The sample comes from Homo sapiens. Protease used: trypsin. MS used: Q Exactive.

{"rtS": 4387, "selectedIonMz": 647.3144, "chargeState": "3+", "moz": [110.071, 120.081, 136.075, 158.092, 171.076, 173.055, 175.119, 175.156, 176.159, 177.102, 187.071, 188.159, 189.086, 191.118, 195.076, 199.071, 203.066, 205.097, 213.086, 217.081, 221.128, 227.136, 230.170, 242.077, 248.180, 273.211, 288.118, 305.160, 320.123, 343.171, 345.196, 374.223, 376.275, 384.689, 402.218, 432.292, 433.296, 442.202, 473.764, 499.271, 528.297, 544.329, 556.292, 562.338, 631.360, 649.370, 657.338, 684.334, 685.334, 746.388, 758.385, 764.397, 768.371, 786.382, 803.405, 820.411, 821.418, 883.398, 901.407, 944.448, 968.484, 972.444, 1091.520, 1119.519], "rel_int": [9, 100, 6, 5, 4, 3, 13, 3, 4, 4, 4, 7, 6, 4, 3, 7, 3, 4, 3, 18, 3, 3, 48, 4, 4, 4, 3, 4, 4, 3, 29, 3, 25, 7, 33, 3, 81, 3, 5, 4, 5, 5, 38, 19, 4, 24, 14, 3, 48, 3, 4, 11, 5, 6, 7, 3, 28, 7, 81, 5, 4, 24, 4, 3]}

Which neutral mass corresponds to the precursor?
1938.921 Da, the result of (m/z minus 1.00728) times 3.

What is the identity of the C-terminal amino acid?
K (lysine).

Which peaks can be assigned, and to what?
376.28 y1 +K(tmt), 433.30 y2 +G, 562.34 y3 +E, 649.37 y4 +S, 764.40 y5 +N(deam), 821.42 y6 +G, 968.48 y7 +F, 345.20 b1 +(tmt)-D, 402.22 b2 +G, 499.27 b3 +P, 556.29 b4 +G, 685.33 b5 +E, 786.38 b6 +T, 901.41 b7 +D, 972.44 b8 +A, 1119.52 b9 +F, 544.33 y3-H2O, 631.36 y4-H2O, 746.39 y5-H2O, 803.41 y6-H2O, 768.37 b6-H2O, 883.40 b7-H2O, 374.22 a2, 528.30 a4, 657.34 a5, 758.39 a6, 944.45 a8, 1091.52 a9, 173.06 internal GN(deam), 177.10 internal FG-CO, 187.07 internal GE, 189.09 internal TD-CO, 199.07 internal TD-H2O, 203.07 internal N(deam)S, 205.10 internal FG, 217.08 internal TD, 288.12 internal GET, 320.12 internal FGN(deam), 120.08 imm. F, 230.17 whole tag

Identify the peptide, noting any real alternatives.
(tmt)-DGPGETDAFGN(deam)SEGK(tmt)
Confidence: near certain
Lower-ranked matches: none close